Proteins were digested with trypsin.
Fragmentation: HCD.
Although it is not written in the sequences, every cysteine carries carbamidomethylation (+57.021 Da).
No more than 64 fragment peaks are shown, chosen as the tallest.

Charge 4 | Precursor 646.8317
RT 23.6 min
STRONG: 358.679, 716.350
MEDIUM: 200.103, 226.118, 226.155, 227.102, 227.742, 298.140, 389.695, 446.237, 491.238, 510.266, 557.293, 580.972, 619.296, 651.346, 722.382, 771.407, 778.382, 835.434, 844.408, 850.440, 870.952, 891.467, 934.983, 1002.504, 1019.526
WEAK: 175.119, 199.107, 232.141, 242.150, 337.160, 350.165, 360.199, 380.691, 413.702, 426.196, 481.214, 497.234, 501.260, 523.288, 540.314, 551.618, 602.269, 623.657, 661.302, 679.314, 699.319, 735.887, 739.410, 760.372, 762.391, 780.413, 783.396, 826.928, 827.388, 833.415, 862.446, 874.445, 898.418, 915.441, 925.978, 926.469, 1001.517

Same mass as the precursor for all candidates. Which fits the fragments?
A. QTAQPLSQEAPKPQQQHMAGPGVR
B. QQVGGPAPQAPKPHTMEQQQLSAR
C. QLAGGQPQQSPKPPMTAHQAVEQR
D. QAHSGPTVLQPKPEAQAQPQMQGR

It's D: QAHSGPTVLQPKPEAQAQPQMQGR. Matched ions (b and y): 1 for A, 1 for B, 3 for C and 28 for D.

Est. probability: 0.98
Fragment matches:
175.119	y1
199.107	int(PT)
200.103	b2
226.118	int(QP)
226.155	int(PK)
227.102	int(PE)
232.141	y2
242.150	int(LQ)
298.140	int(PEA)
337.160	b3
350.165	y6-NH3²⁺
358.679	y6²⁺
360.199	y3
380.691	b8-H2O²⁺
389.695	b8²⁺
426.196	int(PEAQ)
446.237	b9²⁺
481.214	b5
491.238	y4
497.234	int(PEAQA)
501.260	b10-H2O²⁺
510.266	b10²⁺
523.288	int(PKPEA)
557.293	b16³⁺
580.972	b17³⁺
602.269	y5-NH3
619.296	y5
623.657	b18³⁺
651.346	int(PKPEAQ)
661.302	b7-H2O
679.314	b7
699.319	y6-NH3
716.350	y6
735.887	b14²⁺
760.372	b8-H2O
771.407	b15²⁺
778.382	b8
783.396	y14²⁺
826.928	b16-NH3²⁺
827.388	y7-NH3
835.434	b16²⁺
844.408	y7
862.446	b17-NH3²⁺
870.952	b17²⁺
874.445	b9-NH3
891.467	b9
898.418	y8-NH3
915.441	y8
925.978	b18-H2O²⁺
926.469	b18-NH3²⁺
934.983	b18²⁺
1001.517	b10-H2O
1002.504	b10-NH3
1019.526	b10